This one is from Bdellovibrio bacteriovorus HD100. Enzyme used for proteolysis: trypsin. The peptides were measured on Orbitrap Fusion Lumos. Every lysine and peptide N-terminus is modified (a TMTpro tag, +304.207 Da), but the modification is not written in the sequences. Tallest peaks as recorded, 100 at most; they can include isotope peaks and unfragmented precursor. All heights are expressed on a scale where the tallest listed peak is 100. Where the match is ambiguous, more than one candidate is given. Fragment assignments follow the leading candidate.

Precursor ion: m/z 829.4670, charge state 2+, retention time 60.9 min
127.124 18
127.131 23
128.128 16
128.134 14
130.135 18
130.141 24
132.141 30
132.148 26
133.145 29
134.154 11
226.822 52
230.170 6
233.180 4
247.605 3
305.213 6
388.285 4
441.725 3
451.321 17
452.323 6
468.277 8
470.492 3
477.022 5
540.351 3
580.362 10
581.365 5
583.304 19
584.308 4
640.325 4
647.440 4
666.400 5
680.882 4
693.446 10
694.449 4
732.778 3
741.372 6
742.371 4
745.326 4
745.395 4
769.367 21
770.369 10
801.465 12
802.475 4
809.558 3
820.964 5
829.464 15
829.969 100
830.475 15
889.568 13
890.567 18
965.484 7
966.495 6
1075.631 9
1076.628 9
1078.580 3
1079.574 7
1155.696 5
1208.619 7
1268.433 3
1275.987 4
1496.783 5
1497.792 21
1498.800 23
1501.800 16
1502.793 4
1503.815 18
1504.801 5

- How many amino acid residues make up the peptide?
  It has 9 residues.

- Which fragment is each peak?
  451.321: y1 +K; 580.362: y2 +E; 693.446: y3 +L; 889.568: y5 +PV; 1075.631: y7 +GE; 468.277: b1 +Y; 583.304: b2 +D; 640.325: b3 +G; 769.367: b4 +E; 965.484: b6 +PV; 1078.580: b7 +L; 741.372: a4; 829.464: p++; 305.213: tag ion; 127.124: reporter ion; 127.131: reporter ion; 128.128: reporter ion; 128.134: reporter ion; 130.135: reporter ion; 130.141: reporter ion; 132.141: reporter ion; 132.148: reporter ion; 133.145: reporter ion; 134.154: reporter ion; 452.323: y1 iso1; 581.365: y2 iso1; 584.308: b2 iso1; 694.449: y3 iso1; 742.371: a4 iso1; 770.369: b4 iso1; 966.495: b6 iso1; 1076.628: y7 iso1

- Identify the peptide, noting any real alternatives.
  YDGEPVLEK - 99%

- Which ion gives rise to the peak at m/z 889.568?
  The peak at m/z 889.568 is y5: the last 5 residues (PVLEK), charge 1+.